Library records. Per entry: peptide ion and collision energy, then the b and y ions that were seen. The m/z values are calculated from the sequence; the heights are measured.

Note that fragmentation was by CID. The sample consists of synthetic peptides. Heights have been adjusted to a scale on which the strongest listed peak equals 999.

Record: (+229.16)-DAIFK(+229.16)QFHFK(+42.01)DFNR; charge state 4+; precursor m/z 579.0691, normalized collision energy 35
175.1190	20	y1
289.1619	20	y2
345.1971	90	b1
361.1850	20	y5++
416.2343	70	b2
434.7192	180	y6++
436.2303	280	y3
482.6150	260	b8+++
503.2487	170	y7++
517.3259	240	b5++
529.3184	130	b3
531.6378	80	b9+++
551.2573	240	y4
581.3552	170	b6++
588.3397	140	b10+++
595.6526	20	y11+++
626.6820	629	b11+++
633.3474	50	y12+++
640.8122	270	y9++
654.8895	999	b7++
657.0264	130	y13+++
675.7048	20	b12+++
676.3867	70	b4
713.7191	270	b13+++
721.3628	400	y5
723.4189	500	b8++
796.9531	50	b9++
819.4411	20	y10++
868.4312	420	y6
892.9753	20	y11++
1005.4901	70	y7
1152.5585	20	y8

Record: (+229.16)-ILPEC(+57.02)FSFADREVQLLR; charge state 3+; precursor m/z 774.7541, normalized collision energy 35
288.2030	20	y2
314.7107	10	y5++
343.2543	300	b1
401.2871	40	y3
456.3383	380	b2
457.2825	999	y7++
514.7960	30	y8++
529.3456	90	y4
550.3146	30	y9++
623.8488	30	y10++
628.4141	190	y5
667.3647	40	y11++
682.4337	240	b4
740.8990	60	y12++
757.4567	140	y6
783.4028	40	b11++
820.9143	380	y13++
842.4644	130	b5
847.9241	240	b12++
885.4356	30	y14++
897.4583	190	b13++
913.5578	100	y7
933.9620	869	y15++
961.4876	579	b14++
989.5328	70	b6
990.5040	769	y16++
1018.0297	539	b15++
1074.5717	579	b16++
1076.5648	80	b7
1223.6332	30	b8
1294.6703	20	b9
1409.6973	230	b10
1694.8409	20	b12

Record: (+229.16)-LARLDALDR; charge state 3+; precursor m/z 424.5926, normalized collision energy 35
175.1190	300	y1
285.6999	100	b3++
290.1459	40	y2
295.1506	30	y5++
342.2419	20	b4++
343.2543	40	b1
351.6927	100	y6++
399.7554	979	b5++
403.2299	70	y3
414.2914	40	b2
435.2740	80	b6++
465.2618	30	y8++
474.2671	410	y4
491.8160	110	b7++
549.3295	999	b8++
589.2940	90	y5
702.3781	40	y6

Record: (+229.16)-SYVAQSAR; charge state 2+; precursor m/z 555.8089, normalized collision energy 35
175.1190	300	y1
231.1270	80	y4++
246.1561	90	y2
316.1797	220	y6++
317.2022	380	b1
333.1881	90	y3
397.7114	50	y7++
461.2467	160	y4
480.2656	579	b2
532.2838	769	y5
579.3340	999	b3
631.3522	410	y6
650.3711	919	b4
778.4297	859	b5
794.4155	649	y7
865.4617	559	b6
936.4988	509	b7

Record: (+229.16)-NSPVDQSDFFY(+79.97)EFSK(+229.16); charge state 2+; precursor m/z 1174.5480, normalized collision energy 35
344.2131	50	b1
376.2757	230	y1
431.2452	130	b2
463.3078	60	y2
528.2979	30	b3
610.3762	120	y3
627.3663	90	b4
638.7963	10	y7++
696.3098	10	y8++
739.4188	60	y4
742.3933	999	b5
803.8550	30	y10++
861.3685	40	y11++
870.4518	150	b6
957.4839	80	b7
959.4291	80	y13++
982.4484	160	y5
1002.9451	90	y14++
1072.5109	569	b8
1129.5168	200	y6
1219.5792	70	b9
1276.5852	480	y7
1366.6477	60	b10
1391.6122	80	y8
1478.6443	130	y9
1606.7028	30	y10
1721.7297	90	y11
1738.7200	40	b12
1820.7982	40	y12
1885.7883	30	b13
1917.8510	100	y13
1972.8203	60	b14

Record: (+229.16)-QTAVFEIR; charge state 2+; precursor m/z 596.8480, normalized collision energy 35
175.1190	40	y1
288.2030	599	y2
358.2288	100	b1
459.2765	40	b2
530.3136	120	b3
564.3140	50	y4
629.3820	270	b4
663.3824	30	y5
734.4196	60	y6
776.4504	170	b5
835.4672	190	y7
905.4930	999	b6
1018.5771	120	b7

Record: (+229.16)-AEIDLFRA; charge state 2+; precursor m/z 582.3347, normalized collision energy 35
301.2073	41	b1
393.2245	10	y3
430.2499	113	b2
506.3085	876	y4
537.8109	309	b7++
543.3340	51	b3
621.3355	31	y5
658.3609	999	b4
734.4196	82	y6
771.4450	175	b5
863.4622	51	y7
918.5134	82	b6

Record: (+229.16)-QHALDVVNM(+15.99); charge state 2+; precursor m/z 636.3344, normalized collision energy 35
280.0962	360	y2
340.2081	10	b4++
358.2288	30	b1
379.1646	150	y3
397.7216	320	b5++
447.2558	480	b6++
478.2330	50	y4
495.2877	70	b2
496.7899	330	b7++
553.8114	589	b8++
566.3248	80	b3
593.2599	50	y5
679.4089	180	b4
706.3440	30	y6
777.3811	30	y7
794.4358	220	b5
893.5042	549	b6
914.4400	20	y8
992.5726	999	b7
1106.6156	90	b8

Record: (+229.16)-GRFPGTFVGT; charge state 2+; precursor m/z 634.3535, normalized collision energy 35
276.1554	20	y3
372.7213	20	b5++
423.2238	60	y4
443.2928	90	b2
491.2613	10	y9++
496.7794	609	b7++
524.2715	60	y5
546.3136	999	b8++
574.8243	939	b9++
581.2930	30	y6
590.3612	110	b3
678.3457	110	y7
744.4354	10	b5
825.4141	50	y8
845.4831	40	b6
981.5153	10	y9
992.5515	160	b7
1091.6199	50	b8
1148.6414	20	b9